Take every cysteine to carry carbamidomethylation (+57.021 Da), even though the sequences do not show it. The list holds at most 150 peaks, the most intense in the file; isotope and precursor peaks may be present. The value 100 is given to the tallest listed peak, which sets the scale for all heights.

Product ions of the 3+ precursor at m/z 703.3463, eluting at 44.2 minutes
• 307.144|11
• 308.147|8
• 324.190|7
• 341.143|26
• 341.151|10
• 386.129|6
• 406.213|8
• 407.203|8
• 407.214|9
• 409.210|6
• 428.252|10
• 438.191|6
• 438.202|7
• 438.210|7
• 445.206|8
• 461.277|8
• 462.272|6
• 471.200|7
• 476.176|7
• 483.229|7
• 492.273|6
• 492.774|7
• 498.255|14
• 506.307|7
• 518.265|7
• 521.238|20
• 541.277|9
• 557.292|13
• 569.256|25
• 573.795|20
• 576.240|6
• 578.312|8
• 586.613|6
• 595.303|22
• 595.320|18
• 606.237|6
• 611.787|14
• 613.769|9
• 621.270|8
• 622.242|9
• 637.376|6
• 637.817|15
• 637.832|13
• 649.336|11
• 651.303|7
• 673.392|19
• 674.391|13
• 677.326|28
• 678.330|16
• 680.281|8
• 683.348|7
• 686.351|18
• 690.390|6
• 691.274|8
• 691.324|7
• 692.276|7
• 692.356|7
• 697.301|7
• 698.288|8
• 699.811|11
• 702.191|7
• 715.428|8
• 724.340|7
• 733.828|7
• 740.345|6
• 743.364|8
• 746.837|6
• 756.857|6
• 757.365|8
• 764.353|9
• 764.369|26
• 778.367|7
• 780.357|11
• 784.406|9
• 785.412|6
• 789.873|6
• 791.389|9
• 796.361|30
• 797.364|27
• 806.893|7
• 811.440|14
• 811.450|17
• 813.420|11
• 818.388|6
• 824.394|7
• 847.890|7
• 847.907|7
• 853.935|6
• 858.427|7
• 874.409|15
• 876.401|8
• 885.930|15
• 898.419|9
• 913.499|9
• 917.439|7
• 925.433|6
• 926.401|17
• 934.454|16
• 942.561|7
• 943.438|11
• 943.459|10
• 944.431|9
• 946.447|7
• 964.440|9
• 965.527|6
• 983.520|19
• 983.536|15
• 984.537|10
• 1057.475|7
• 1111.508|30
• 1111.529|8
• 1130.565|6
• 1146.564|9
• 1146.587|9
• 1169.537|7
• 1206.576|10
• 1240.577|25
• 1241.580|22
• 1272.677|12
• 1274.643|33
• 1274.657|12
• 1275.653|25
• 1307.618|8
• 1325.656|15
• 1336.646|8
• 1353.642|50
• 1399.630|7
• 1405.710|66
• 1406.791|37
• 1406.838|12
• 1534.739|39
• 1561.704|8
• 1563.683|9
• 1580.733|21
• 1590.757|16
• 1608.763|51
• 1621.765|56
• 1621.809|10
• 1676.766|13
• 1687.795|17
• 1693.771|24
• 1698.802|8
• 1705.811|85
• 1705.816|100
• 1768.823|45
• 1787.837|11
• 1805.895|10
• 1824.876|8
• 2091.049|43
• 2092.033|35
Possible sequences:
- [Gln->pyro-Glu]-QLVFSEM[Oxidation]GAYATHNVSNIK (0.90)
PTMs: cyclisation to pyroglutamate on the N-terminus and oxidation on M7 | Elemental formula: C93H142N24O30S | Monoisotopic mass: 2107.0044 Da | Mass error: +6.0 ppm | Intensity explained: 7% | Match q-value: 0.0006
Fragment annotation: y(4) 461.277; y(7) 811.440; y(9) 983.520; y(10) 1146.587; y(10)²⁺ 573.795; y(12) 1274.643; y(12)²⁺ 637.832; b(3) 324.190; y(12) 13C 1275.653
Further peaks fit a co-eluting peptide: SHCIAEVEKDAIPENLPPLTADFAEDKDVCK/5 at m/z 703.15, with y(2) 307.144; y(3) 406.213; y(4) 521.238; y(5) 649.336; b(6) 698.288; y(6) 764.353; b(7) 797.364; b(8) 926.401; y(8) 964.440; y(9) 1111.508; b(12) 1353.642; b(15) 1693.771; y(15) 1705.811

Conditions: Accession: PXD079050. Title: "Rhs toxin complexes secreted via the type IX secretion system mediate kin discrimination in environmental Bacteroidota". Taxonomy: Chryseobacterium nematophagum. Experimental condition: material: culture supernatant (secreted proteins); time: overnight culture; extract: TCA precipitation. The enzyme used for digestion was trypsin. Instrument of acquisition: timsTOF HT.